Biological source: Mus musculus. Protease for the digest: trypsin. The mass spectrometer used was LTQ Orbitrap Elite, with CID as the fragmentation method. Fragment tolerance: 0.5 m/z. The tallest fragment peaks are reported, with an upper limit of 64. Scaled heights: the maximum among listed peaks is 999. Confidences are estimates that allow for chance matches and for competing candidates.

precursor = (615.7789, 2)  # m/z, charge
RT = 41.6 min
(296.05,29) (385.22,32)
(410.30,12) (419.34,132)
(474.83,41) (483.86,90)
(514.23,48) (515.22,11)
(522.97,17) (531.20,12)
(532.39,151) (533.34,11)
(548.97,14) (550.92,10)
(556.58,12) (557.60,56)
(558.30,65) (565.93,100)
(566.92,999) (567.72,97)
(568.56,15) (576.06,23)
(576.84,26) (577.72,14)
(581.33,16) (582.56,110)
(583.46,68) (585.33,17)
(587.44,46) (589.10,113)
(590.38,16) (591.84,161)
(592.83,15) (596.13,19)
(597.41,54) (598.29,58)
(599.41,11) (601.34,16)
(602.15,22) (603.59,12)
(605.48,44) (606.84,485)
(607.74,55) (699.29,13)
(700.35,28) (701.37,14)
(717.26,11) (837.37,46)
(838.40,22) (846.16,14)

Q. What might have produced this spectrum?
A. S[+79.9663]PEHSVEPIR - very strong

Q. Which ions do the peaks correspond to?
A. 566.92 (parent-H3PO4^2), 606.84 (parent-H2O^2), 532.39 (y9^2), 419.34 (y7^2), 483.86 (y8^2), 514.23 (y4), 837.37 (y7), 385.22 (y3), 296.05 (b3-H3PO4), 700.35 (y6), 838.40 (y7+i), 701.37 (y6+i), 515.22 (y4+i)

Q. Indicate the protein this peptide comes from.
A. Kinase D-interacting substrate of 220 kDa (Kidins220, E9Q9B7), residues 1578 to 1587; number of other genes with the same peptide: 1.

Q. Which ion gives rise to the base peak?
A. You are looking at parent-H3PO4^2 at m/z 566.92, which corresponds to the whole peptide after loss of phosphoric acid.